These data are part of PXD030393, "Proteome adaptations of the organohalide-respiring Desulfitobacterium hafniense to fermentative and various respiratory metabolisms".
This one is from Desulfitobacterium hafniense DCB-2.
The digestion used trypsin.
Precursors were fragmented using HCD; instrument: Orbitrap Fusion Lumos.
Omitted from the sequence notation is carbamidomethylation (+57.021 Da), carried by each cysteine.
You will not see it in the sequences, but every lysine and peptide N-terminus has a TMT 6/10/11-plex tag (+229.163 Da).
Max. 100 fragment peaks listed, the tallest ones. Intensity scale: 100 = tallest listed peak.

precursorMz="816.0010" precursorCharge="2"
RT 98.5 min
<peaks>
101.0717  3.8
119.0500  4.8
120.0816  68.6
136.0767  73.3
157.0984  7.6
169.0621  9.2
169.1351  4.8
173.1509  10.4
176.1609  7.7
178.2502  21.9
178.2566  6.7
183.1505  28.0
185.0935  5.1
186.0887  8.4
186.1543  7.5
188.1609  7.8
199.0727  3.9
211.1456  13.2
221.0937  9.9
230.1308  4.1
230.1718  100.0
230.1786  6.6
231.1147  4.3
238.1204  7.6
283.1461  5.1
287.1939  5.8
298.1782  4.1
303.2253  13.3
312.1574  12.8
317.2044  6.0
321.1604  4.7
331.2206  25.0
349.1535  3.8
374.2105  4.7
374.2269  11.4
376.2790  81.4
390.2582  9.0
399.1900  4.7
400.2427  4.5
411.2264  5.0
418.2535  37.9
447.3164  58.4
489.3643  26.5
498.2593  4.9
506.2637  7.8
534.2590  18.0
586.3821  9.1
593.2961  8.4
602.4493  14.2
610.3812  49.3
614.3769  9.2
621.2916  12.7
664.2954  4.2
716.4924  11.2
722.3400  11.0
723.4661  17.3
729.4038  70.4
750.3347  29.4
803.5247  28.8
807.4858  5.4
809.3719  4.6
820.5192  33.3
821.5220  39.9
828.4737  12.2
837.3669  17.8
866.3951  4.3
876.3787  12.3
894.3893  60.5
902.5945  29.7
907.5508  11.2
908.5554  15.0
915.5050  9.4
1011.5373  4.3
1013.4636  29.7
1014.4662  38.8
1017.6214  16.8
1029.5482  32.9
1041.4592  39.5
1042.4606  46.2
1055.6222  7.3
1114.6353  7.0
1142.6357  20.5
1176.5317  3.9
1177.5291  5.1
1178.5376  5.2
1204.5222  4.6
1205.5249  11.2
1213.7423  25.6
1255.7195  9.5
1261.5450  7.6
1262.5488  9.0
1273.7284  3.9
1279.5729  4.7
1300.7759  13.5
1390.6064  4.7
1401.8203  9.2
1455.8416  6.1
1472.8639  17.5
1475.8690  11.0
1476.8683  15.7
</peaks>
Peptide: TSPVDVSNLLK
Chance of being right: 99%
PTMs: only the fixed ones | Chemical formula: C67[13C]8H129N15[15N]2O22 | Theoretical neutral mass: 1629.9707 Da | Error: +10.3 ppm | Explained intensity: 38% | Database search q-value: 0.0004 | Measured neutral mass: 1629.987 Da | Order not fixed by the main ion series: P3-V4
Peak identities: 230.1718 -> intact tag; 376.2790 -> y1; 729.4038 -> b5; 418.2535 -> b2; 1029.5482 -> b8; 902.5945 -> y6; 803.5247 -> y5; 489.3643 -> y2; 1213.7423 -> y9; 331.2206 -> b1; 1142.6357 -> b9; 1017.6214 -> y7; 602.4493 -> y3; 1300.7759 -> y10; 303.2253 -> a1; 312.1574 -> int. PVD; 828.4737 -> b6; 716.4924 -> y4; 1255.7195 -> b10; 915.5050 -> b7; 614.3769 -> b4; 586.3821 -> a4; 390.2582 -> a2; 1114.6353 -> a9; 807.4858 -> prec-NH3++; 411.2264 -> int. PVDV; 498.2593 -> int. PVDVS; 399.1900 -> int. SPVD; 400.2427 -> b2-H2O; 1011.5373 -> b8-H2O